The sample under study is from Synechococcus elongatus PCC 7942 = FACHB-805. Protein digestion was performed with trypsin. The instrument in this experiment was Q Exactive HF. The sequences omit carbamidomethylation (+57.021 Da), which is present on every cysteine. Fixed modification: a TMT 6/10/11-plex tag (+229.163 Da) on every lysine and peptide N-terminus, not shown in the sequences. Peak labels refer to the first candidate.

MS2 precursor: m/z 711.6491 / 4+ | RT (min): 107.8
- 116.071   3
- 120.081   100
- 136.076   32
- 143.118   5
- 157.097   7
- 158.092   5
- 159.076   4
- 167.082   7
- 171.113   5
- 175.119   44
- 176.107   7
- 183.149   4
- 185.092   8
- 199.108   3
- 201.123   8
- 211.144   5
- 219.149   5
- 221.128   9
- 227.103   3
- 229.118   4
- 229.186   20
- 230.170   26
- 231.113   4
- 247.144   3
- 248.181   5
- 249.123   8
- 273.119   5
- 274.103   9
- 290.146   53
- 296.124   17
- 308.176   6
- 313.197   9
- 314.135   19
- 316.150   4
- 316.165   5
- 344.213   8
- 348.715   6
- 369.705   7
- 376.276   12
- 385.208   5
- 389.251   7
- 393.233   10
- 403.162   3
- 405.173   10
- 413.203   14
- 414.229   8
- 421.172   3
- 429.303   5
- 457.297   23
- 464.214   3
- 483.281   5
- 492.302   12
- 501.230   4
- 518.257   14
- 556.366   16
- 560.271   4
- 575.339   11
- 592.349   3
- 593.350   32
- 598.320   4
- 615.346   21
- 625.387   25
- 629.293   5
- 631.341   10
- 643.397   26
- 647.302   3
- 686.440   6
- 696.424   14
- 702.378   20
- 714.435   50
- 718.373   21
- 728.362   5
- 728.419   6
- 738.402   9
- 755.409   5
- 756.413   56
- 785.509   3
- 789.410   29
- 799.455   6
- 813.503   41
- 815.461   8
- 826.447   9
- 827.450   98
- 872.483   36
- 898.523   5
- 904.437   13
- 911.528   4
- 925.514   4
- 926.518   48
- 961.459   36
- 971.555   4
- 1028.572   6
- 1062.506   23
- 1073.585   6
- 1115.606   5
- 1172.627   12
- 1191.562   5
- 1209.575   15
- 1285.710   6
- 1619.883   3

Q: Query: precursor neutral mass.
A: First m/z − 1.00728, then × 4: 2842.567 Da.

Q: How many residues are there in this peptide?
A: Residues: 26.

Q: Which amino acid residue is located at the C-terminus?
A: Arginine, R.

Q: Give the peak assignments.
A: {"immonium F": 120.081, "b5": 714.435, "y1": 175.119, "b6": 813.503, "y8": 872.483, "whole tag": 230.170, "b4": 643.397, "b4-H2O": 625.387, "b2": 457.297, "y5": 615.346, "y6": 702.378, "int PSE": 314.135, "int PSE-H2O": 296.124, "b3": 556.366, "int VPSE": 413.203, "b5-H2O": 696.424, "y12": 1172.627, "b1": 344.213, "y7": 815.461, "y3": 389.251, "y5++": 308.176, "y10": 1028.572, "a5": 686.440, "y13": 1285.710, "a2": 429.303, "y11": 1115.606, "y1-NH3": 158.092, "int PSEVF": 560.271, "y5-NH3": 598.320, "int SEV": 316.150, "y9": 971.555, "a6": 785.509, "int PSEVFS": 647.302}

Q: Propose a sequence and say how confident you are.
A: NLVSAVPSEVFSVLGSGVGLSPETLR
P(correct): 0.99
Probably co-isolated: YVTYAVFTGDASILDDR (3+, m/z 712.37): y2 290.146, y3 405.173, b2 492.302, y4 518.257, b3 593.350, y5 631.341, y6 718.373, b4 756.413, y7 789.410, b5 827.450, y8 904.437, b6 926.518, y9 961.459, y10 1062.506, b7 1073.585, y11 1209.575